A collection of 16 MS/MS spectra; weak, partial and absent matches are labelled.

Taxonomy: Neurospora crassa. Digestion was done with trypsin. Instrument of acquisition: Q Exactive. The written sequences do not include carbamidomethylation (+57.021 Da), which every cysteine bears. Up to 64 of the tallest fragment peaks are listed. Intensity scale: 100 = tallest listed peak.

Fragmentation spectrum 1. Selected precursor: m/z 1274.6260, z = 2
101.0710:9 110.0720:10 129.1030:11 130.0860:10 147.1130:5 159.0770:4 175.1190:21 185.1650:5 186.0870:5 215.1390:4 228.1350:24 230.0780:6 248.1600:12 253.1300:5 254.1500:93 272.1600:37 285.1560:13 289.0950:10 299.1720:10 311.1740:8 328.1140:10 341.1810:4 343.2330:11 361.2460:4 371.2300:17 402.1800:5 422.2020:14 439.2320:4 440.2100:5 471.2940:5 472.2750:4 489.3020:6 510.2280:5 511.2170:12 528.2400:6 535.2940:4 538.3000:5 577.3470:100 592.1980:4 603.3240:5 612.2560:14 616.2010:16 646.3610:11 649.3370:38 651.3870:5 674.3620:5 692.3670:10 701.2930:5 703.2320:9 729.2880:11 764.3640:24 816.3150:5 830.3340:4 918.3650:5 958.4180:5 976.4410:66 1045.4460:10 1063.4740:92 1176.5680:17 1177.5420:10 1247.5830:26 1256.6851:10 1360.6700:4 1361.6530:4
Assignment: GTIVQGLN[Deamidated]DTSTLAISPDDCQLTK (0.65) or GTIVQGLNDTSTLAISPDDCQLTK via the M+1 peak (0.25)
The extra dalton could be deamidation or an isotope peak.
Ions assigned for the leading candidate:
101.0710	Q immonium
129.1030	y1-18
130.0860	y1-17
147.1130	y1
159.0770	b2
186.0870	int QG
215.1390	int TI
228.1350	int VQ
248.1600	y2
254.1500	b3-18
272.1600	b3
285.1560	int VQG
289.0950	int CQ
299.1720	int QGL
328.1140	int PDD
343.2330	y3-18
361.2460	y3
371.2300	b4
402.1800	int CQL
471.2940	y4-18
472.2750	y4-17
489.3020	y4
538.3000	b6-18
616.2010	int PDDCQ
649.3370	y5
651.3870	b7-18
729.2880	int PDDCQL
764.3640	y6
958.4180	y8-18
976.4410	y8
1045.4460	y9-18
1063.4740	y9
1176.5680	y10
1247.5830	y11
1360.6700	y12

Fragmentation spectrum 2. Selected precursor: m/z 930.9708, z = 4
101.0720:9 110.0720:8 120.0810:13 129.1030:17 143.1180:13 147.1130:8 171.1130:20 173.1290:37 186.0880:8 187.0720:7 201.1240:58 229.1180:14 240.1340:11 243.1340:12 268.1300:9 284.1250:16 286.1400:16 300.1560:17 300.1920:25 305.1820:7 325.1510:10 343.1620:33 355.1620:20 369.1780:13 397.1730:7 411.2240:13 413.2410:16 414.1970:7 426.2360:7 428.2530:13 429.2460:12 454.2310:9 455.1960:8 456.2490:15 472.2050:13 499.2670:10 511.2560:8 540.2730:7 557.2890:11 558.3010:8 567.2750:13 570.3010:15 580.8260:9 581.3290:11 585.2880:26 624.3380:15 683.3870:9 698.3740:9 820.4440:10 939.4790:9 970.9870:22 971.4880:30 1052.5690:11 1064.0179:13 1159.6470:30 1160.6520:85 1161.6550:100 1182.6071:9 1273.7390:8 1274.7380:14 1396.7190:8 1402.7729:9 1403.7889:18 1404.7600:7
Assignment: SLVEPGEAVGIVAGQSVGEPSTQMTLNTFHLAGHSAK via the M+1 peak (0.80) or SLVEPGEAVGIVAGQ[Deamidated]SVGEPSTQMTLNTFHLAGHSAK (0.10)
The extra dalton could be deamidation or an isotope peak.
Ions assigned for the leading candidate:
101.0720	Q immonium
110.0720	H immonium
120.0810	F immonium
129.1030	y1-18
147.1130	y1
173.1290	a2
201.1240	b2
268.1300	int VGE-18
284.1250	int EPG
286.1400	int VGE
300.1560	int EAV
300.1920	b3
305.1820	y3
355.1620	int PGEA
411.2240	b4-18
414.1970	int PSTQ
454.2310	int PGEAV
499.2670	y5
570.3010	y6
683.3870	y7
820.4440	y8
939.4790	b10
970.9870	y18^2
971.4880	y18^2 M+1
1052.5690	b11
1064.0179	y20^2
1182.6071	y11

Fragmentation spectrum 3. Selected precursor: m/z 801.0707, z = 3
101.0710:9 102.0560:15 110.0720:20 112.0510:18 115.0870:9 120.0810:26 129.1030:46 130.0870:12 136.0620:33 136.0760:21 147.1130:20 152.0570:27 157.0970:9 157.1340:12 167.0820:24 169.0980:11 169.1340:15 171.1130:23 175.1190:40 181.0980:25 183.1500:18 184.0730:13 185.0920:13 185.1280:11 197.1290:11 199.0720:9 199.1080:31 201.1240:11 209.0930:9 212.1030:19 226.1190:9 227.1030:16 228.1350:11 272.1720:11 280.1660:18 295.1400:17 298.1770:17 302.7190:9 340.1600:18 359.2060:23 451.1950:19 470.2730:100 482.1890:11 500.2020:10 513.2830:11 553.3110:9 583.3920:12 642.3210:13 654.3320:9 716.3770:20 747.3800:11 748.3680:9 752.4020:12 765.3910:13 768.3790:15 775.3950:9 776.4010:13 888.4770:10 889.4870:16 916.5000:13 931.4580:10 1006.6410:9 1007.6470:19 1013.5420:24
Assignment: QPNQPVTPSLLNPTVYT[Phospho]PPTR via the M+1 peak (0.75)
Ions assigned:
101.0710	a1
136.0760	Y immonium
175.1190	y1
209.0930	b2-17
226.1190	b2
280.1660	int PVT-18
298.1770	int PVT
340.1600	b3
451.1950	b4-17
470.2730	y4
553.3110	y5-98
716.3770	y6-98
747.3800	b7-18
748.3680	b7-17
765.3910	b7
931.4580	b9-18
1013.5420	y9-98

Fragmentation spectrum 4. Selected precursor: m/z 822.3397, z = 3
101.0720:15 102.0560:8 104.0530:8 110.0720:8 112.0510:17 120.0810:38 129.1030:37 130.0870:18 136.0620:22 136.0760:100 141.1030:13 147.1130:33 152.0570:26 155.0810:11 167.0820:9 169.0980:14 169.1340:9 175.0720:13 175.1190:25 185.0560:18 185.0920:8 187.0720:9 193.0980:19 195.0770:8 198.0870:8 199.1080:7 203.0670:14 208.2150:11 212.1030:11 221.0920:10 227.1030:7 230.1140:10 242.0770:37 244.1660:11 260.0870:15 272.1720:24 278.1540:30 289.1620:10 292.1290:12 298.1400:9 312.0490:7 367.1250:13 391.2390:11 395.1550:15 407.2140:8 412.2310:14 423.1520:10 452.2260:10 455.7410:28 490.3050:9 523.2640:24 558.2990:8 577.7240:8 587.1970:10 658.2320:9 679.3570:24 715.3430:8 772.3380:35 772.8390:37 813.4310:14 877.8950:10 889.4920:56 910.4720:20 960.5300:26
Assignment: DSGYAT[Phospho]QPEGEGGSRDGDDVLMK via the M+1 peak (0.45) or DSGYATQPEGEGGS[Phospho]RDGDDVLMK via the M+1 peak (0.45)
The doubt is over which residue is modified.
Ions assigned for the leading candidate:
101.0720	Q immonium
102.0560	E immonium
104.0530	M immonium
129.1030	y1-18
130.0870	y1-17
136.0760	Y immonium
147.1130	y1
175.0720	a2
185.0560	b2-18
203.0670	b2
242.0770	b3-18
260.0870	b3
278.1540	y2
292.1290	int GYA
391.2390	y3
395.1550	a4
423.1520	b4
490.3050	y4

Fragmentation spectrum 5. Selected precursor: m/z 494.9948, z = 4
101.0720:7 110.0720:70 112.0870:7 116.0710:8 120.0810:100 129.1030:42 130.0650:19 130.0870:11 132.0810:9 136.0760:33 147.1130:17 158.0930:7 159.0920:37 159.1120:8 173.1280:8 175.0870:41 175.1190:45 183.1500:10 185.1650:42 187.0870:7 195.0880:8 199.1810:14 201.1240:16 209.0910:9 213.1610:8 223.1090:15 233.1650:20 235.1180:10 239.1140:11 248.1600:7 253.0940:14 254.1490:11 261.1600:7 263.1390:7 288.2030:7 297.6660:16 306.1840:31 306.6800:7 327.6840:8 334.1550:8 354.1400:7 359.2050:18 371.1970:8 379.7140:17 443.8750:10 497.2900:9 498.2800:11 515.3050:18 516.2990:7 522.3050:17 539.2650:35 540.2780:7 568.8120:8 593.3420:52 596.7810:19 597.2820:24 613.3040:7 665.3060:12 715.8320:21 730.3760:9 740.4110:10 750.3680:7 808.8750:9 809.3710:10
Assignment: VLFWTHDFYHDRPSR via the M+1 peak (0.99)
Bonds covered: 9 of 14
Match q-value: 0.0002
Ions assigned:
110.0720	H immonium
112.0870	R-17 immonium
120.0810	F immonium
136.0760	Y immonium
158.0930	y1-17
159.0920	W immonium
175.1190	y1
185.1650	a2
213.1610	b2
233.1650	int LF-28
239.1140	int TH
253.0940	int HD
261.1600	int LF
334.1550	int FW
354.1400	int THD
359.2050	y3
443.8750	y10^3
497.2900	y4-18
498.2800	y4-17
515.3050	y4
539.2650	y8^2
596.7810	y9^2
597.2820	y9^2 M+1
613.3040	y5-17
665.3060	y10^2
715.8320	y11^2
750.3680	y6-17
808.8750	y12^2
809.3710	b12^2

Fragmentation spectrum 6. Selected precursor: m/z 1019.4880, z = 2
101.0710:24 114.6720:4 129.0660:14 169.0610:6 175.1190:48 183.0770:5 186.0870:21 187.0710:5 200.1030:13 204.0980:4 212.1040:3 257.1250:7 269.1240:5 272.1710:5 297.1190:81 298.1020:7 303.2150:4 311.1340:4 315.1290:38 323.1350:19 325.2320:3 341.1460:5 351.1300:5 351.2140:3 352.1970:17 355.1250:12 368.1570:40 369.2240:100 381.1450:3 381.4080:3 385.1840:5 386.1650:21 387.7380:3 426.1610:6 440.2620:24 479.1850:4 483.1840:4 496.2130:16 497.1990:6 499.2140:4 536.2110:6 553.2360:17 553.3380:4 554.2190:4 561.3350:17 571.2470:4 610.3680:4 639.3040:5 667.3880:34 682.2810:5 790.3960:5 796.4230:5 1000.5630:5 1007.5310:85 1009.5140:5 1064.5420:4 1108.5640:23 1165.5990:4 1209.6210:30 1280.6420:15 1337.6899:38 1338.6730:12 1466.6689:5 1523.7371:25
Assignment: EGQAQGEGATTPNEGGLAPPR via the M+1 peak (0.99)
Bonds covered: 18 of 20
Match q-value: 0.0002
Ions assigned:
101.0710	Q immonium
129.0660	int GA
169.0610	b2-18
175.1190	y1
186.0870	int GQ
187.0710	b2
200.1030	int QA
212.1040	int PN
257.1250	int GQA
272.1710	y2
297.1190	b3-18
298.1020	b3-17
315.1290	b3
323.1350	int PNE-18
341.1460	int PNE
351.2140	y3-18
352.1970	y3-17
368.1570	b4-18
369.2240	y3
385.1840	int GQAQ
386.1650	b4
440.2620	y4
496.2130	b5-18
497.1990	b5-17
553.2360	b6-18
553.3380	y5
554.2190	b6-17
571.2470	b6
610.3680	y6
667.3880	y7
682.2810	b7-18
796.4230	y8
1007.5310	y10
1108.5640	y11
1209.6210	y12
1280.6420	y13
1337.6899	y14
1523.7371	y16

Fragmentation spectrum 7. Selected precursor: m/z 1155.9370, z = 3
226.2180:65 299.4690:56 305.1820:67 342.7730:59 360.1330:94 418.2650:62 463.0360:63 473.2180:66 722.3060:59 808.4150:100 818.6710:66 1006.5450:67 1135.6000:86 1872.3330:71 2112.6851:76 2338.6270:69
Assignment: MNNIIEFDEVSGILTVEAGAILEVVDQFLASK via the M+1 peak (0.60)
Ions assigned:
305.1820	y3
360.1330	b3
418.2650	y4
473.2180	b4
808.4150	y7
1006.5450	y9
1135.6000	y10

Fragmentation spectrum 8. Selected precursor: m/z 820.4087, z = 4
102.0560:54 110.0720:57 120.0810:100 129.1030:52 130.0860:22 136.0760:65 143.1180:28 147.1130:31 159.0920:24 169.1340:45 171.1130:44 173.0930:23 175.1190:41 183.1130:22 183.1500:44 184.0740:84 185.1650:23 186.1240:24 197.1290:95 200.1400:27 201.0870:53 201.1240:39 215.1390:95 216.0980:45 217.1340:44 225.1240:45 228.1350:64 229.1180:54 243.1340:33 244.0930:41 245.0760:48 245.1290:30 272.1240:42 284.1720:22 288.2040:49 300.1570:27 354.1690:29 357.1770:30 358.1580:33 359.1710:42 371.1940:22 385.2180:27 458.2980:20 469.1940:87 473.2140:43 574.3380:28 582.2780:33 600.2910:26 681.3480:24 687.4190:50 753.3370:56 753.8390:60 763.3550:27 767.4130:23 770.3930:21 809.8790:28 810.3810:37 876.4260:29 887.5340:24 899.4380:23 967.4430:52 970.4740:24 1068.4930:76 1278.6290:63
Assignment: ELEDLVAEAVEINTPFNNPITGFCAFTHK via the M+2 peak (0.50) or ELEDLVAEAVEINTPFNN[Deamidated]PITGFCAFTHK via the M+1 peak (0.15) or ELEDLVAEAVEINTPFN[Deamidated]NPITGFCAFTHK via the M+1 peak (0.15)
The extra dalton could be deamidation or an isotope peak.
Ions assigned for the leading candidate:
102.0560	a1
110.0720	H immonium
120.0810	F immonium
129.1030	y1-18
130.0860	y1-17
147.1130	y1
215.1390	a2
225.1240	b2-18
243.1340	b2
272.1240	int AEA
284.1720	y2
300.1570	int VAE
354.1690	b3-18
357.1770	int EIN
358.1580	int LED
359.1710	int PFN
371.1940	int VAEA
385.2180	y3
469.1940	b4-18
473.2140	int PFNN
582.2780	b5-18
600.2910	b5
681.3480	b6-18
763.3550	y6
770.3930	b7
899.4380	b8
967.4430	y8
970.4740	b9
1068.4930	y9
1278.6290	y11

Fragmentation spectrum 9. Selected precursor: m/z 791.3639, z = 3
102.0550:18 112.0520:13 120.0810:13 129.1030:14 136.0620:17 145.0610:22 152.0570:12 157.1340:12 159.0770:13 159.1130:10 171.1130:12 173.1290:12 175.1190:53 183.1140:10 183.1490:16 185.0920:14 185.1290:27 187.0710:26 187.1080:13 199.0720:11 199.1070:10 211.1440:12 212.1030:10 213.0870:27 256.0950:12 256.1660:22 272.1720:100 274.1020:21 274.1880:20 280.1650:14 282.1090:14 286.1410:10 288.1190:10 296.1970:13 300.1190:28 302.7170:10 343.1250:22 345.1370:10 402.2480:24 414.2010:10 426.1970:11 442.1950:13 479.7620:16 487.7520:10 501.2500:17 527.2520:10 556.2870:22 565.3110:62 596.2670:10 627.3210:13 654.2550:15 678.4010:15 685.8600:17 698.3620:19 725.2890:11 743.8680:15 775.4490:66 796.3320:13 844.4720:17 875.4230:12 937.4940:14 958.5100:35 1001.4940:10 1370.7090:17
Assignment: SGESVGTGEVPDSLNS[Phospho]PIYQVR via the M+1 peak (0.99)
Bonds covered: 8 of 21
Ions assigned:
102.0550	E immonium
145.0610	b2
175.1190	y1
256.0950	b3-18
274.1020	b3
274.1880	y2
282.1090	int PDS-18
286.1410	int GEV
288.1190	int TGE
300.1190	int PDS
343.1250	b4-18
402.2480	y3
442.1950	b5-18
479.7620	y8-98^2
565.3110	y4
678.4010	y5
685.8600	y12-98^2
775.4490	y6
844.4720	y7-98
958.5100	y8-98
1370.7090	y12-98

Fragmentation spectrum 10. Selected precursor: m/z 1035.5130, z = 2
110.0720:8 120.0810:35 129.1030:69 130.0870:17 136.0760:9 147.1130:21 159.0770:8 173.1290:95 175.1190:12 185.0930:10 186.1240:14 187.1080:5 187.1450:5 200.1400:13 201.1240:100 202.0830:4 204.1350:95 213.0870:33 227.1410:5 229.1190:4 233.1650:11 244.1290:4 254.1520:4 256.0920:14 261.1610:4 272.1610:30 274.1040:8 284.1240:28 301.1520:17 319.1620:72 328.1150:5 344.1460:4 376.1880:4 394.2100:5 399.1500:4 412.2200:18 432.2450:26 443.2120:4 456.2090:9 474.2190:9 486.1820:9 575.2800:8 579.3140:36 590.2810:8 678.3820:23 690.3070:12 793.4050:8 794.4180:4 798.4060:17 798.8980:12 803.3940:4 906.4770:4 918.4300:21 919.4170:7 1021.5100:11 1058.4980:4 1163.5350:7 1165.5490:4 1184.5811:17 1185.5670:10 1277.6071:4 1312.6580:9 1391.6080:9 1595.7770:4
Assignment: SLASDPDAKYDIDVFIDGK via the M+1 peak (0.99)
Bonds covered: 14 of 18
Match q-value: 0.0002
Ions assigned:
120.0810	F immonium
129.1030	y1-18
130.0870	y1-17
136.0760	Y immonium
147.1130	y1
159.0770	int AS
173.1290	a2
185.0930	int DP-28
186.1240	y2-18
187.1080	y2-17
200.1400	int AK
201.1240	b2
204.1350	y2
213.0870	int DP
229.1190	int DI
233.1650	int FI-28
254.1520	b3-18
256.0920	int ASD-18
261.1610	int FI
272.1610	b3
274.1040	int ASD
284.1240	int PDA
301.1520	y3-18
319.1620	y3
328.1150	int DPD
344.1460	int DID
376.1880	int FID
399.1500	int DPDA
412.2200	int PDAK
432.2450	y4
443.2120	b9^2
456.2090	b5-18
474.2190	b5
575.2800	int PDAKY
579.3140	y5
678.3820	y6
690.3070	int PDAKYD
793.4050	y7
798.4060	y14^2
906.4770	y8
1021.5100	y9
1163.5350	b11
1184.5811	y10
1312.6580	y11
1391.6080	b13
1595.7770	y14

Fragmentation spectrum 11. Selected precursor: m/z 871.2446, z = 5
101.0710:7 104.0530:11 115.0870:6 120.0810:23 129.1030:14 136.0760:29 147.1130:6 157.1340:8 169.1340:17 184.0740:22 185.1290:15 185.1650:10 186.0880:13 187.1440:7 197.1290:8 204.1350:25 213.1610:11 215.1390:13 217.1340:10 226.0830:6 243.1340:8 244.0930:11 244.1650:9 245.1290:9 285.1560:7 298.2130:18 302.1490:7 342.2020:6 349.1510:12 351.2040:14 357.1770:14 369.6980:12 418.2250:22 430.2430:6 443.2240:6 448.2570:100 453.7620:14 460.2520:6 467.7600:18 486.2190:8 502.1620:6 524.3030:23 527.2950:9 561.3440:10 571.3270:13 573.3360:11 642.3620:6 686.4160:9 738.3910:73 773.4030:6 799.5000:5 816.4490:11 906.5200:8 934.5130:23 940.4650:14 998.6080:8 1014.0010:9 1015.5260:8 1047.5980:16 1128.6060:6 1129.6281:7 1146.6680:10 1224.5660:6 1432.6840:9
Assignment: AAIRDPNPVIVLENELMYGQVFPMSEAAQKDDFVIPFGK via the M+3 peak (0.70) or AAIRDPNPVIVLEN[Deamidated]ELMYGQVFPMSEAAQKDDFVIPFGK via the M+2 peak (0.10) or AAIRDPNPVIVLENELMYGQ[Deamidated]VFPMSEAAQKDDFVIPFGK via the M+2 peak (0.10)
The extra dalton could be deamidation or an isotope peak.
Ions assigned for the leading candidate:
101.0710	Q immonium
104.0530	M immonium
115.0870	a2
120.0810	F immonium
129.1030	y1-18
136.0760	Y immonium
147.1130	y1
157.1340	int AI-28
169.1340	int PV-28
185.1290	int AI
185.1650	int VI-28
186.0880	int GQ
197.1290	int PV
204.1350	y2
213.1610	int VI
215.1390	int LE-28
217.1340	int FP-28
226.0830	int EN-18
243.1340	int LE
244.0930	int EN
245.1290	int FP
285.1560	int GQV
302.1490	int PFG
342.2020	int VLE
349.1510	int YGQ
351.2040	y3
357.1770	int LEN
369.6980	b7^2
418.2250	b8^2
430.2430	y4-18
443.2240	int AQKD
448.2570	y4
467.7600	b9^2
486.2190	int LENE
524.3030	b10^2
527.2950	b5
561.3440	y5
738.3910	b7
816.4490	b15^2
906.5200	a9
934.5130	b9
940.4650	y17^2
1014.0010	y18^2
1047.5980	b10
1146.6680	b11

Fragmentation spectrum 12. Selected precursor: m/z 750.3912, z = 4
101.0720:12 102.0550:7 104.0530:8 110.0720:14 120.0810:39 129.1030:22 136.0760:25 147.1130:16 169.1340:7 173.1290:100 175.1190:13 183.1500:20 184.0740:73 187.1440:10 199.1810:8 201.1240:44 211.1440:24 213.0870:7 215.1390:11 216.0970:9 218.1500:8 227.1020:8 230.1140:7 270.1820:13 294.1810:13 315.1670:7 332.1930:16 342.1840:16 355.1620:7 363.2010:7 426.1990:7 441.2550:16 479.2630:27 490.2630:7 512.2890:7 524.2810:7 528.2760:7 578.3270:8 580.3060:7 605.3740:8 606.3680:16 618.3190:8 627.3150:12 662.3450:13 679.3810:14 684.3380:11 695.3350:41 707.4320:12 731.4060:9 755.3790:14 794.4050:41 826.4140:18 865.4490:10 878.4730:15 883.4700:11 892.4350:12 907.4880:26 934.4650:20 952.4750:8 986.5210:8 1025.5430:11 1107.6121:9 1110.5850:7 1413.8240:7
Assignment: TVPIMVADGAAPPVSQADVASILDTVFNAK via the M+1 peak (0.80) or TVPIMVADGAAPPVSQ[Deamidated]ADVASILDTVFNAK (0.10)
The extra dalton could be deamidation or an isotope peak.
Ions assigned for the leading candidate:
101.0720	Q immonium
104.0530	M immonium
120.0810	F immonium
129.1030	y1-18
147.1130	y1
173.1290	a2
201.1240	b2
218.1500	y2
270.1820	a3
294.1810	int PPV
315.1670	y3-17
332.1930	y3
342.1840	int PIM
441.2550	int VPIM
479.2630	y4
512.2890	int PIMVA
578.3270	y5
580.3060	int PPVSQA
627.3150	int PIMVAD
662.3450	y6-17
679.3810	y6
794.4050	y7
907.4880	y8
986.5210	y19^2
1107.6121	y10

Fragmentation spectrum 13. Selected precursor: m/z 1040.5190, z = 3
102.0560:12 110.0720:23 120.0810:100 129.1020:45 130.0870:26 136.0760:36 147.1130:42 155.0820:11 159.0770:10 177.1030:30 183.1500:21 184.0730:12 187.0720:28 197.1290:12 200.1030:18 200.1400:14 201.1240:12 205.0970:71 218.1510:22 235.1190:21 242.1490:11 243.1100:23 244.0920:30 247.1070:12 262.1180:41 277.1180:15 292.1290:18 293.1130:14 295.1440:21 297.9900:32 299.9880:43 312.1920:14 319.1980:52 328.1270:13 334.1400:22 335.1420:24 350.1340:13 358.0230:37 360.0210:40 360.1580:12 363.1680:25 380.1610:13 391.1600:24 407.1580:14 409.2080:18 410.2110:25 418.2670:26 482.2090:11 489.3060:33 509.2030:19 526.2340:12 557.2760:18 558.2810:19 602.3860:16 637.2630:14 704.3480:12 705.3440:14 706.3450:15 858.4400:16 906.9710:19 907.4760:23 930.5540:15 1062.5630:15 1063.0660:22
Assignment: FGGEYGAAQNPITPHFNQCVTNLLAVTAK via the M+1 peak (0.80) or FGGEYGAAQN[Deamidated]PITPHFNQCVTNLLAVTAK (0.05)
The extra dalton could be deamidation or an isotope peak.
Ions assigned for the leading candidate:
102.0560	E immonium
110.0720	H immonium
120.0810	F immonium
129.1020	y1-18
130.0870	y1-17
136.0760	Y immonium
147.1130	y1
159.0770	int GE-28
177.1030	a2
187.0720	int GE
200.1030	int AQ
200.1400	y2-18
201.1240	y2-17
205.0970	b2
218.1510	y2
235.1190	int PH
243.1100	int QN
244.0920	int GGE
262.1180	b3
292.1290	int YGA
293.1130	int EY
312.1920	int PIT
319.1980	y3
350.1340	int GEY
363.1680	a4
391.1600	b4
407.1580	int GGEY
418.2670	y4
489.3060	y5
602.3860	y6
858.4400	y15^2
906.9710	y16^2
907.4760	y16^2 M+1
930.5540	y9
1062.5630	y19^2
1063.0660	y19^2 M+1

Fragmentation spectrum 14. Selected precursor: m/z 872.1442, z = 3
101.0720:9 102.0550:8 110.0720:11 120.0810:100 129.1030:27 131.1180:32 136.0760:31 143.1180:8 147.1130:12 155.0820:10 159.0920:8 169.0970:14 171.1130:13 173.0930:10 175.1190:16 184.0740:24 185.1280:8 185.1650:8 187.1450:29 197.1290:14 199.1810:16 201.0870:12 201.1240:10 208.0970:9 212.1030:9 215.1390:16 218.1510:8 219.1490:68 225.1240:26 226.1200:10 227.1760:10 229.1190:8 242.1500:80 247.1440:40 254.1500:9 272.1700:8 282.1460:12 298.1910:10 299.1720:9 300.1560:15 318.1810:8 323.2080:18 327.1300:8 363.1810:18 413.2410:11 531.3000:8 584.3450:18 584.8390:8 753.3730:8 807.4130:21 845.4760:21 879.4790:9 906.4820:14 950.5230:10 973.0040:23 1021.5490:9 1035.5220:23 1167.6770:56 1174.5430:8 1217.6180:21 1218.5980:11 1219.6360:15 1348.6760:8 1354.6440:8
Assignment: LQLGPAYGDFLASLPPKPSTSALAAK via the M+1 peak (0.60)
Ions assigned:
101.0720	Q immonium
120.0810	F immonium
129.1030	y1-18
136.0760	Y immonium
147.1130	y1
201.1240	y2-17
218.1510	y2
225.1240	b2-17
226.1200	int GPA
242.1500	b2
299.1720	int QLG
323.2080	int PPK
584.3450	y12^2
845.4760	y9
1167.6770	y12

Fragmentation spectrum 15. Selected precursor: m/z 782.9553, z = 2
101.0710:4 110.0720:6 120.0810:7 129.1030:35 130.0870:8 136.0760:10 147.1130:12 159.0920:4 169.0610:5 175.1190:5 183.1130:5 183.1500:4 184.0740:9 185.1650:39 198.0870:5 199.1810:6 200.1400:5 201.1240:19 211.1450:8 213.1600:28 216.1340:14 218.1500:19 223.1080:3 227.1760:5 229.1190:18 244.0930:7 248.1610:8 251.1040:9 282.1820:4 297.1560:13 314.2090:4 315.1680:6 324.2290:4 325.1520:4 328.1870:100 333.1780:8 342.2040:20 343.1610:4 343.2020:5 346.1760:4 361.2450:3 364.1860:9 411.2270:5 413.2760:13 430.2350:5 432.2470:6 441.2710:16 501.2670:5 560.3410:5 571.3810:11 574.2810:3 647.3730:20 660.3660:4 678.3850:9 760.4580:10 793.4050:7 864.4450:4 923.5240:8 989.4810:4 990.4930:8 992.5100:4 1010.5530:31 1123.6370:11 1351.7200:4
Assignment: VLDLISYISKVDAK via the M+1 peak (0.99)
Bonds covered: 12 of 13
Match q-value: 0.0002
Ions assigned:
129.1030	y1-18
130.0870	y1-17
136.0760	Y immonium
147.1130	y1
185.1650	a2
199.1810	int LI-28
200.1400	y2-18
201.1240	y2-17
213.1600	b2
216.1340	int SK
218.1500	y2
223.1080	int SY-28
227.1760	int LI
229.1190	int LD
251.1040	int SY
314.2090	int LIS
315.1680	y3-18
328.1870	b3
333.1780	y3
342.2040	int LDL
346.1760	int ISY-18
364.1860	int ISY
413.2760	a4
432.2470	y4
441.2710	b4
560.3410	y5
647.3730	y6
760.4580	y7
923.5240	y8
1010.5530	y9
1123.6370	y10

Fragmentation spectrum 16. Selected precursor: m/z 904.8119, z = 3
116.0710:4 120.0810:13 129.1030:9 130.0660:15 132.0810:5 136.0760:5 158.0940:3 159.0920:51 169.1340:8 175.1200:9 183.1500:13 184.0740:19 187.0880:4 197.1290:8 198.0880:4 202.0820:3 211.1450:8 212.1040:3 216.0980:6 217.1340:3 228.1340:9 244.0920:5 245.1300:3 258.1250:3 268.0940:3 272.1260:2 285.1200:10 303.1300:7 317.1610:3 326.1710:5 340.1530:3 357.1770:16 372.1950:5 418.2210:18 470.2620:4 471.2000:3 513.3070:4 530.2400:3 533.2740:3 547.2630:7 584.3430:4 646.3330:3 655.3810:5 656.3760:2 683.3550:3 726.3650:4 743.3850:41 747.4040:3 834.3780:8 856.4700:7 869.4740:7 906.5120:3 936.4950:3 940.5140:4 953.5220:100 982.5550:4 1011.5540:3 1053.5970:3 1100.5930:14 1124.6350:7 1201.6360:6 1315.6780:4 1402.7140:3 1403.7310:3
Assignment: INELKQE[Methyl]IAAWSNTFPLPVEGWR (0.80) or INELK[Methyl]QEIAAWSNTFPLPVEGWR (0.10)
The doubt is over which residue is modified.
Ions assigned for the leading candidate:
120.0810	F immonium
158.0940	y1-17
159.0920	W immonium
169.1340	int PV-28
175.1200	y1
183.1500	int PL-28
184.0740	int SN-18
197.1290	int PV
198.0880	int NT-18
202.0820	int SN
211.1450	int PL
216.0980	int NT
217.1340	int FP-28
228.1340	b2
244.0920	int NE
245.1300	int FP
258.1250	int AW
272.1260	int QE[Methyl]
285.1200	int SNT-18
303.1300	int SNT
326.1710	int PVE
340.1530	b3-17
357.1770	b3
372.1950	y6^2
418.2210	y3
470.2620	b4
513.3070	int LKQE[Methyl]
530.2400	y4-17
547.2630	y4
646.3330	y5
726.3650	y6-17
743.3850	y6
856.4700	y7
869.4740	b7
936.4950	y8-17
953.5220	y8
982.5550	b8
1053.5970	b9
1100.5930	y9
1124.6350	b10
1201.6360	y10
1315.6780	y11
1402.7140	y12